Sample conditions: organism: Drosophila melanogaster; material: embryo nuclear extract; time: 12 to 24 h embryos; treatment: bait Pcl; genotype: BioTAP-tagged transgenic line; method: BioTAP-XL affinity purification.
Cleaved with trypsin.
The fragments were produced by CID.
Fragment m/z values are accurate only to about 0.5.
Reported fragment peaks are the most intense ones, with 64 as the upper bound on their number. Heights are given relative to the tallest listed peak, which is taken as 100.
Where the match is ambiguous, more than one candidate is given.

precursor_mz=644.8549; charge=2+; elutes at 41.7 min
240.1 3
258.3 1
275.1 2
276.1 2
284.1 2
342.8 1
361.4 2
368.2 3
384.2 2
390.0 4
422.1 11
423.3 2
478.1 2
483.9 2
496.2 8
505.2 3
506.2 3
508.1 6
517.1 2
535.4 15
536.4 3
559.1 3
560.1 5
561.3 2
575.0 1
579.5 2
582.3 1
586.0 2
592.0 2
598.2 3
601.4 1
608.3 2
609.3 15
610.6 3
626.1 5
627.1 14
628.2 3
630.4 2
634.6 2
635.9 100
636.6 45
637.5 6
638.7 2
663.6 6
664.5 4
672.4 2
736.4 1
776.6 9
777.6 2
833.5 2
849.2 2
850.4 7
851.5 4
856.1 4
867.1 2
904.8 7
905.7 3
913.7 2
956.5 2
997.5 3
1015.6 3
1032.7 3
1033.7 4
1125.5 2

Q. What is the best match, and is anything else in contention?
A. QQQQLQLFQK - 0.99

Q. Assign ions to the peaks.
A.
| m/z | ion |
|---|---|
| 240.1 | b2-NH3 |
| 275.1 | y2 |
| 368.2 | b3-NH3 |
| 422.1 | y3 |
| 496.2 | b4-NH3 |
| 517.1 | y8^2 |
| 535.4 | y4 |
| 536.4 | y4 M+1 |
| 608.3 | b5-H2O |
| 609.3 | b5-NH3 |
| 635.9 | parent-H2O^2 |
| 663.6 | y5 |
| 776.6 | y6 |
| 777.6 | y6 M+1 |
| 850.4 | b7-NH3 |
| 851.5 | b7-NH3 M+1 |
| 904.8 | y7 |
| 905.7 | y7 M+1 |
| 997.5 | b8-NH3 |
| 1015.6 | y8-NH3 |
| 1032.7 | y8 |

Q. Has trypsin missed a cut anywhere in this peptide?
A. None present.

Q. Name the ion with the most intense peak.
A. It is parent-H2O^2 at m/z 635.9: the whole peptide after loss of water.

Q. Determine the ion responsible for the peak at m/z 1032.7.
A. m/z 1032.7: y8, the last 8 residues (QQLQLFQK), charge 1+.